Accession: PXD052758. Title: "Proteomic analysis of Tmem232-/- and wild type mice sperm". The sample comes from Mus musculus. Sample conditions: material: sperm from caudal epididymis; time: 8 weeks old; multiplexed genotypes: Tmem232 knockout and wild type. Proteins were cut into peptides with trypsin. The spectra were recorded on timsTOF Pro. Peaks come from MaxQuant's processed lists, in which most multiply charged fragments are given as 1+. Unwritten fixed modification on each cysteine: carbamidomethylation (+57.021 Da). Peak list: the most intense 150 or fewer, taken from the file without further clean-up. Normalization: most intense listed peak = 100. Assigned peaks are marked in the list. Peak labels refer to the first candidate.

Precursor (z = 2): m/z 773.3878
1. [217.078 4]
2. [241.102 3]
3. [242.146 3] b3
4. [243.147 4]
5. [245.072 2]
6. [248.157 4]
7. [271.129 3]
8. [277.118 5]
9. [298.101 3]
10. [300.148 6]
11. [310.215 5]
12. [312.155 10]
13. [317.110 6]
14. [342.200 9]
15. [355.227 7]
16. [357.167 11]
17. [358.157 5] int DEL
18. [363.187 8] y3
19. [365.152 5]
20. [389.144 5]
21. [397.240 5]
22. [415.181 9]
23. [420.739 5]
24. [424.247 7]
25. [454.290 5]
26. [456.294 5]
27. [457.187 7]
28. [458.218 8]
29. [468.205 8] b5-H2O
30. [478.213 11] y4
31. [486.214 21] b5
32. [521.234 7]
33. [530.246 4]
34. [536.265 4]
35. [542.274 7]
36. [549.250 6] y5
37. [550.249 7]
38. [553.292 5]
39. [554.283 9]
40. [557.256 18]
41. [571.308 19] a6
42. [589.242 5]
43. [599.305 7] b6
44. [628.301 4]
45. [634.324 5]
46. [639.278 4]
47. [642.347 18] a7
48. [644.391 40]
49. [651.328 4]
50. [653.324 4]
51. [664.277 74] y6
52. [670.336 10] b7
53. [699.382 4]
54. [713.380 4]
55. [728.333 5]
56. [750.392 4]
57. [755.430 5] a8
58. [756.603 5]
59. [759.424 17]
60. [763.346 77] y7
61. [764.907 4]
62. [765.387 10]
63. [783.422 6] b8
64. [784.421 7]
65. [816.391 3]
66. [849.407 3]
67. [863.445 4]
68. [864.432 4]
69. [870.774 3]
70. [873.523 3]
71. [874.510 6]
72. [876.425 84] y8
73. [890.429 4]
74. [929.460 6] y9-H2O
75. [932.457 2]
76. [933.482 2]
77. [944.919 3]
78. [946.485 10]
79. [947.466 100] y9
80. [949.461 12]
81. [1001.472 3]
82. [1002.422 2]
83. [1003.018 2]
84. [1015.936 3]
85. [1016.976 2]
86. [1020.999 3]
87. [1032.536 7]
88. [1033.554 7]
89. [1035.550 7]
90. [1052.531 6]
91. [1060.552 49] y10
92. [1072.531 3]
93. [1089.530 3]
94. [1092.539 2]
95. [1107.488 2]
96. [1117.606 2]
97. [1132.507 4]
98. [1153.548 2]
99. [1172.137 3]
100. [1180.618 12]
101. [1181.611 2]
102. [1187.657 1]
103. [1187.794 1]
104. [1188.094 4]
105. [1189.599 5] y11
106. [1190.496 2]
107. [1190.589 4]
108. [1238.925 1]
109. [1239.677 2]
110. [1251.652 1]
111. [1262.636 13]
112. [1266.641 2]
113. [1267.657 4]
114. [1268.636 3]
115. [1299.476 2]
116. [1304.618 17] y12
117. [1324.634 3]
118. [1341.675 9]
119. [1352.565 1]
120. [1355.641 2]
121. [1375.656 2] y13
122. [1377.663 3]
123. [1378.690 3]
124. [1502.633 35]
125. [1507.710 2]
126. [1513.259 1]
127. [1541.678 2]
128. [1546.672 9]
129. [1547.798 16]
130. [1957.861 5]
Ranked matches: {"GLADELALVDADTN(deam)K": "high, 95%"}
Modifications: deamidation on N14; Theoretical neutral mass: 1544.7570 Da; Matched intensity: 48%; Cleavages seen: 11 of 14; Precursor neutral mass: 1544.761 Da; Order taken from the database: G1-L2, T13-K15